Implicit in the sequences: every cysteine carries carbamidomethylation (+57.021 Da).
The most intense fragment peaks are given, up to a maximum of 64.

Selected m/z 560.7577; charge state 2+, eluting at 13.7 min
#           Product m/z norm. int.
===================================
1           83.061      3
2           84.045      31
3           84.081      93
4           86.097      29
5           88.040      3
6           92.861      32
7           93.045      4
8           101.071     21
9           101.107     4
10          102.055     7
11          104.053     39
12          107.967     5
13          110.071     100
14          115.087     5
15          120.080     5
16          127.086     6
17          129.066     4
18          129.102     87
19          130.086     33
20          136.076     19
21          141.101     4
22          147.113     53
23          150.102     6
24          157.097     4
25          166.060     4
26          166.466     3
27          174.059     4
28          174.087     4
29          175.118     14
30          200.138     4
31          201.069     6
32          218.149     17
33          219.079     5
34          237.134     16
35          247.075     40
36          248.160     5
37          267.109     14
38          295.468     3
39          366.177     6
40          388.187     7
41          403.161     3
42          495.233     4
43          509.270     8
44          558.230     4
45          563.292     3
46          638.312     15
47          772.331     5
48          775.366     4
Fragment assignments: 147.113 = y1+ +K | 218.149 = y2+ +A | 509.270 = y4+ +YQ | 638.312 = y5+ +E | 775.366 = y6+ +H | 388.187 = y6++ | 495.233 = y8++ +DV | 247.075 = b2+ +MD | 129.102 = y1-H2O+ | 130.086 = y1-NH3+ | 200.138 = y2-H2O+ | 219.079 = a2+ | 237.134 = VH internal | 267.109 = HE internal | 366.177 = VHE internal | 558.230 = HEYQ internal | 84.045 = Imm-E-H2O | 84.081 = Imm-K-NH3 | 88.040 = Imm-D | 101.071 = Imm-Q | 101.107 = Imm-K | 102.055 = Imm-E | 104.053 = Imm-M | 110.071 = Imm-H | 136.076 = Imm-Y
Sequence: MDVHEYQAK
Confidence in the match: confident
Other contenders: none in contention
Chemical formula: C48H73N13O16S; Theoretical neutral mass: 1119.5019 Da; Bonds covered: 7 of 8; Measured neutral mass: 1119.501 Da

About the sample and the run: Microbial communities from a methane-fed bioreactor using selenate as the electron acceptor were studied to link community members to methane oxidation and selenate reduction. Metagenomes from biological replicates served as the protein database for metaproteomic detection of expressed proteins. Protease: trypsin. The mass spectrometer used was Q Exactive Plus, with HCD as the fragmentation method.